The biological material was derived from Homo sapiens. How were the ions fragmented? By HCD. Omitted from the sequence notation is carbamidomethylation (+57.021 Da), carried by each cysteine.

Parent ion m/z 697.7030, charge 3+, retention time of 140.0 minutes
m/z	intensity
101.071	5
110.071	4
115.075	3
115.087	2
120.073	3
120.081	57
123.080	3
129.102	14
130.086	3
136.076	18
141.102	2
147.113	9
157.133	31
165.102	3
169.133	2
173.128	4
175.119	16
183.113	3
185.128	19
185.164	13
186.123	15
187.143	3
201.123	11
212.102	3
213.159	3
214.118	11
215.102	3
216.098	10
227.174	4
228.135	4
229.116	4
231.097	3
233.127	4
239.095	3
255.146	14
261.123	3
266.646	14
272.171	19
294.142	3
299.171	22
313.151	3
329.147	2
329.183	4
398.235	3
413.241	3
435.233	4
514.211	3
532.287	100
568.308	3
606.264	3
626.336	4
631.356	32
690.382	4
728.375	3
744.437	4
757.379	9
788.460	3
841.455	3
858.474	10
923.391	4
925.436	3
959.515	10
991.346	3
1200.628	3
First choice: ALNVDLTEFQTNLVPYPR as its M+1 isotope, probability 90%
Chemical formula: C95H148N24O29 | Precursor neutral mass: 2090.087 Da (M+1 peak) | Order taken from the database: A1-L2, D5-Q10
Assignments:
* 532.287 = y4
* 120.081 = imm(F)
* 631.356 = y5
* 157.133 = a2
* 299.171 = b3
* 272.171 = y2
* 185.128 = b2
* 136.076 = imm(Y)
* 175.119 = y1
* 186.123 = internal NV-CO
* 255.146 = y2-NH3
* 266.646 = y4 2+
* 185.164 = internal LV-CO
* 201.123 = internal DL-CO
* 214.118 = internal NV
* 858.474 = y7
* 959.515 = y8
* 216.098 = internal TN
* 101.071 = imm(Q)
* 744.437 = y6
* 435.233 = y3
* 229.116 = internal DL
* 233.127 = internal PY-CO
* 228.135 = internal LN
* 329.183 = internal TNL
* 261.123 = internal PY
* 231.097 = internal TE
* 841.455 = y7-NH3
* 215.102 = internal VD
* 213.159 = internal LV
* 398.235 = b4
* 329.147 = internal NVD